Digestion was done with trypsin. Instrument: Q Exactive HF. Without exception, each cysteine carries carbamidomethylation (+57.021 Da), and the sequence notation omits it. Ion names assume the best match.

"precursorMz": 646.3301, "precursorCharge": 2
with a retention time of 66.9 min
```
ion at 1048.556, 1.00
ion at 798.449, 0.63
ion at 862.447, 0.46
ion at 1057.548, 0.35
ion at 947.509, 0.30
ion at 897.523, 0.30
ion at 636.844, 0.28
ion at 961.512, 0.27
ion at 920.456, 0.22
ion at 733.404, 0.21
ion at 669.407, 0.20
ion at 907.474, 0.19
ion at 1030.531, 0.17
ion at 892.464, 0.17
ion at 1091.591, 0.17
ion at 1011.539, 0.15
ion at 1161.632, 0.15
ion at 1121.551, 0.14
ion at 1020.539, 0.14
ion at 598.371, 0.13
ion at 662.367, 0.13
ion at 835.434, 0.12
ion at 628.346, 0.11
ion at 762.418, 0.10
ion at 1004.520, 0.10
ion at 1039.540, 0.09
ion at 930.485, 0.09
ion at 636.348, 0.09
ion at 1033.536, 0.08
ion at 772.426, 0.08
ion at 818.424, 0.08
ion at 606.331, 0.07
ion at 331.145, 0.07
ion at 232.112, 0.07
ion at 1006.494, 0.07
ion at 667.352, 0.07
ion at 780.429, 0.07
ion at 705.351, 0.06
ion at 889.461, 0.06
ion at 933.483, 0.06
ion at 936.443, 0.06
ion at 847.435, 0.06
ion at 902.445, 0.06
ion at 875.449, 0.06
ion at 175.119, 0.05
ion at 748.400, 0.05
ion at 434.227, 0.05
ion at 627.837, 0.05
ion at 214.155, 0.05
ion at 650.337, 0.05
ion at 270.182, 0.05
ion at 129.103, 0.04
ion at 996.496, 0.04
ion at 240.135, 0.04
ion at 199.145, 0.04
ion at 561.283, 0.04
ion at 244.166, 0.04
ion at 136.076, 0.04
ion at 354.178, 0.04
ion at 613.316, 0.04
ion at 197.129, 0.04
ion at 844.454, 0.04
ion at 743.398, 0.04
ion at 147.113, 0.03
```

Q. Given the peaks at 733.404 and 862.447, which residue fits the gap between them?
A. The distance between the peaks is 129.043, which fits the residue mass of glutamate (E), 129.043.

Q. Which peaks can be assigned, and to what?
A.
ion	m/z
y1 +R	175.119
y6	662.367
y7 +A	733.404
y8 +E	862.447
y9 +V	961.512
y10 +C	1121.551
b3 +AVC	331.145
y6-CH4SO	598.371
y7-CH4SO	669.407
y8-CH4SO	798.449
y9-CH4SO	897.523
y10-CH4SO	1057.548

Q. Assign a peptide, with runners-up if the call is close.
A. AVCVEAGM[Oxidation]VALR
ID confidence: 99%
Next best: none in contention

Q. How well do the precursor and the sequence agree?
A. Calculated m/z 646.3285 implies an error of +2.5 ppm.